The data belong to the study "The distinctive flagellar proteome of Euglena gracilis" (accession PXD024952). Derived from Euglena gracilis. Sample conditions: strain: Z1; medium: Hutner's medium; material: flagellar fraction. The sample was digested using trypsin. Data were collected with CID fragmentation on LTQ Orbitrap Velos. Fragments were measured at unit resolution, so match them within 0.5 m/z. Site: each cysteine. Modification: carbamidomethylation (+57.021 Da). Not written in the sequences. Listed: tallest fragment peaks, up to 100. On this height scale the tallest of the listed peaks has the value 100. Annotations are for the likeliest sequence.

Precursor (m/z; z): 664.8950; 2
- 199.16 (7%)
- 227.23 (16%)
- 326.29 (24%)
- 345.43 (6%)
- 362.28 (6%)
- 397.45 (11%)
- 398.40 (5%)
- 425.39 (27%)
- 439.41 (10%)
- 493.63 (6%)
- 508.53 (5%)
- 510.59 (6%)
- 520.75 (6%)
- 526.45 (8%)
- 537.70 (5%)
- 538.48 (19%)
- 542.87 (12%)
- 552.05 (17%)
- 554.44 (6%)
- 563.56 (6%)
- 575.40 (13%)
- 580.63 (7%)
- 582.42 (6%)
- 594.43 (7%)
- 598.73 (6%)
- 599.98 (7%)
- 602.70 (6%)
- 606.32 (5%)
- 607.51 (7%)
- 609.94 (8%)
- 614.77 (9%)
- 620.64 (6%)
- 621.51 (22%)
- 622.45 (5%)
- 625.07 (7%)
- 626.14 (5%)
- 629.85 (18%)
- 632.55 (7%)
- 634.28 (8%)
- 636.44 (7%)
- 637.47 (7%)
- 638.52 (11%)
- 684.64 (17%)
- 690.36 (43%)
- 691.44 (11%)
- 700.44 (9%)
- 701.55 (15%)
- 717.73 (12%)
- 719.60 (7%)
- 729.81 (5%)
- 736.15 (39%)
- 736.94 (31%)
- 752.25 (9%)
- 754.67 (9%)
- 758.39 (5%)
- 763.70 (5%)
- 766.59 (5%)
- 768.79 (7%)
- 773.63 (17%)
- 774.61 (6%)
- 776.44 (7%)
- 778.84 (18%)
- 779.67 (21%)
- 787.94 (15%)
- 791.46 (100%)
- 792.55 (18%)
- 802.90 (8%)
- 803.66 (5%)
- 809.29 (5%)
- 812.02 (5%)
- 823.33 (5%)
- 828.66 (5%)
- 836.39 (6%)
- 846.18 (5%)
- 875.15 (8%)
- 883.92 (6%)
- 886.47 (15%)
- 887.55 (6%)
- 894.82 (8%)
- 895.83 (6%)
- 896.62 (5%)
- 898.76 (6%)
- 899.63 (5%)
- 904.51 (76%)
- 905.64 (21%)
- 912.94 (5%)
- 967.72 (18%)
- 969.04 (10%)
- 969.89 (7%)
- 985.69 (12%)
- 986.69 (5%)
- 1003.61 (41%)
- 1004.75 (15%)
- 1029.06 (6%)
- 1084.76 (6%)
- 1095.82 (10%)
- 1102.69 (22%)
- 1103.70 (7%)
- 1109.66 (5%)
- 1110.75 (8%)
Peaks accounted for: 199.16 is a2 | 227.23 is b2 | 326.29 is b3 | 362.28 is y3 | 397.45 is a4 | 425.39 is b4 | 538.48 is b5 | 552.05 is y10^2 | 575.40 is y5 | 621.51 is b6-18 | 622.45 is b6-18 iso1 | 690.36 is y6 | 691.44 is y6 iso1 | 754.67 is b7 | 791.46 is y7 | 792.55 is y7 iso1 | 904.51 is y8 | 905.64 is y8 iso1 | 967.72 is b9 | 1003.61 is y9 | 1004.75 is y9 iso1 | 1084.76 is y10-18 | 1095.82 is b10 | 1102.69 is y10 | 1103.70 is y10 iso1
What it could be:
- ILVVLTDNVQSK [confident, 99%]
Formula: C59H105N15O19; Calculated mass: 1327.7711 Da; Precursor mass error: +3.3 ppm; Matched intensity: 47%; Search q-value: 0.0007; Source protein: 60S large subunit ribosomal protein uL10 (A0A7L5NT17); Protein positions: 48-59